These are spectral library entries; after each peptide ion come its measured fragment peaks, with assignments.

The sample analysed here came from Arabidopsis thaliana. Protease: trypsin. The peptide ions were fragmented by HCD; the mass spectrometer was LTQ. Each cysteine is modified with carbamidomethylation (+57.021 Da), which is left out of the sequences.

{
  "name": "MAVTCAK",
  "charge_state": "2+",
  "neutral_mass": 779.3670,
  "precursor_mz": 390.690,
  "mz_array": [101.071,104.053,105.066,110.071,129.102,130.068,130.085,133.043,136.076,147.112,153.065,171.076,171.149,173.128,175.090,175.118,181.060,203.084,216.098,218.150,219.079,252.107,260.106,274.186,307.143,378.179,383.718,402.244,406.211,479.227,515.329,516.257,517.244,533.276,534.271,578.295,581.265,629.370,649.331,766.432],
  "intensity_array": [194,981,680,908,375,313,228,168,170,394,140,999,221,191,712,693,308,358,256,135,681,135,134,149,491,290,539,385,200,445,359,159,421,222,233,523,296,767,590,139],
  "ann": ["","Imm-M","","","y1-H2O","","y1-NH3","Imm-C(cam)","","y1","","","","","a2","","","b2","","y2","","","","","","y3","","","","y4","","","","","","y5","","","y6",""]
}
P(correct): 99%

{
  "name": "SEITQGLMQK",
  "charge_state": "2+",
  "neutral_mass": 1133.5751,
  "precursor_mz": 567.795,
  "mz_array": [101.071,110.072,120.081,126.055,129.102,130.086,136.075,141.102,147.113,154.050,169.097,171.077,187.144,189.087,197.128,199.180,215.139,217.082,221.128,223.155,227.175,230.113,244.165,257.160,258.144,260.105,275.171,287.134,330.165,400.218,406.212,413.200,431.213,519.295,576.317,686.366,687.350,704.377,805.423,918.508],
  "intensity_array": [52,73,53,65,128,71,105,41,130,98,60,135,96,546,42,51,154,999,50,42,43,58,47,63,101,64,108,46,104,51,179,42,52,38,291,38,125,143,493,210],
  "ann": ["Imm-Q","","","","y1-H2O","y1-NH3","","","y1","","","","int. IT-CO","a2","int. IT-H2O","","int. IT","b2","","","","int. TQ","","y2-H2O","y2-NH3","int. MQ","y2","int. TQG","b3","int. ITQG","y3","b4-H2O","b4","y4","y5","","y6-NH3","y6","y7","y8"]
}
P(correct): 99%